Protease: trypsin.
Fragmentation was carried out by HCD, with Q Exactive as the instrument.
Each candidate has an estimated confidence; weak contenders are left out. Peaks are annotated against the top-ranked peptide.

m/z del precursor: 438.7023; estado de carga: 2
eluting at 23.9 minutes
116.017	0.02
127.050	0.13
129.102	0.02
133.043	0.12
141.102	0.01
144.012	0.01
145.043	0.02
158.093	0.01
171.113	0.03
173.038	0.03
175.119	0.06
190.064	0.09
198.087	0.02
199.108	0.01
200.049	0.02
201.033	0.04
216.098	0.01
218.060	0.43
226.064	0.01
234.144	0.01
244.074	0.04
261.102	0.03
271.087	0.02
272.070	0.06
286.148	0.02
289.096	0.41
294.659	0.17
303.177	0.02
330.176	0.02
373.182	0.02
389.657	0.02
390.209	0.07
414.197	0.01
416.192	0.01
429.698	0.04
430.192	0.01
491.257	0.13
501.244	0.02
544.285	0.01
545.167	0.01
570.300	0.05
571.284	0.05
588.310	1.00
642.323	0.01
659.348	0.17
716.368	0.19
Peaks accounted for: y1 +R at 175.119 | y2 +Q at 303.177 | y3 +S at 390.209 | y4 +T at 491.257 | y5 +P at 588.310 | y5++ at 294.659 | y6 +A at 659.348 | y6++ at 330.176 | y7 +G at 716.368 | b2 +C[Carbamidomethyl]G at 218.060 | b3 +A at 289.096 | y1-NH3 at 158.093 | y2-NH3 at 286.148 | y3-NH3 at 373.182 | y5-H2O at 570.300 | y5-NH3 at 571.284 | y6-NH3 at 642.323 | b2-H2O at 200.049 | b3-H2O at 271.087 | a1 at 133.043 | a2 at 190.064 | a3 at 261.102 | precursor-H2O++ at 429.698 | precursor-NH3++ at 430.192 | internal PT-CO at 171.113 | internal SQ-H2O at 198.087 | internal PT at 199.108 | internal SQ at 216.098 | internal PTSQ at 414.197
Peptide call: C[Carbamidomethyl]GAPTSQR
Posterior probability: 99%
PTMs: carbamidomethylation on C1
Molecular formula: C33H57N13O13S
Mass error: -2.2 ppm
Intensity explained: 87%
Peptide ends: one end was not made by the enzyme
Residues the ladder does not order: none